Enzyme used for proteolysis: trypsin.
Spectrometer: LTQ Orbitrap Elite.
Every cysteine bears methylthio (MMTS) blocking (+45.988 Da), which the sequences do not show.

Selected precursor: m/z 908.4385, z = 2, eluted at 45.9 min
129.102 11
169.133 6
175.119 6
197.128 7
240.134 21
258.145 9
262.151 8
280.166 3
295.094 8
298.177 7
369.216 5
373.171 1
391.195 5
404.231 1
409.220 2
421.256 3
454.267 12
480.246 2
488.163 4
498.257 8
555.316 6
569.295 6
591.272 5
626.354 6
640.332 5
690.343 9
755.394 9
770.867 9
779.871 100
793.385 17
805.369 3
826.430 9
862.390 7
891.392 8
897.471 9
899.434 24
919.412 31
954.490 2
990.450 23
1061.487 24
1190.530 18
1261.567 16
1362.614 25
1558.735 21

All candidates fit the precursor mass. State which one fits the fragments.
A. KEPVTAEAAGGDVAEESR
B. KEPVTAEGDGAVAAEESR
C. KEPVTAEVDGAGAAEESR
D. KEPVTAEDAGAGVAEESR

The answer is A. Count of matched b and y ions: 23 for A, 15 for B, 15 for C and 16 for D.

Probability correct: 0.99
Identified fragments: 175.119 is y1; 262.151 is y2; 391.195 is y3; 591.272 is y5; 690.343 is y6; 805.369 is y7; 862.390 is y8; 919.412 is y9; 990.450 is y10; 1061.487 is y11; 1190.530 is y12; 1261.567 is y13; 1362.614 is y14; 1558.735 is y16; 779.871 is y16^2; 258.145 is b2; 454.267 is b4; 555.316 is b5; 626.354 is b6; 755.394 is b7; 826.430 is b8; 897.471 is b9; 954.490 is b10; 770.867 is y16-H2O^2; 240.134 is b2-H2O; 899.434 is parent-H2O^2; 169.133 is int(PV-CO); 197.128 is int(PV); 280.166 is int(PVT-H2O); 298.177 is int(PVT); 369.216 is int(PVTA); 373.171 is int(TAEA); 498.257 is int(PVTAE); 569.295 is int(PVTAEA)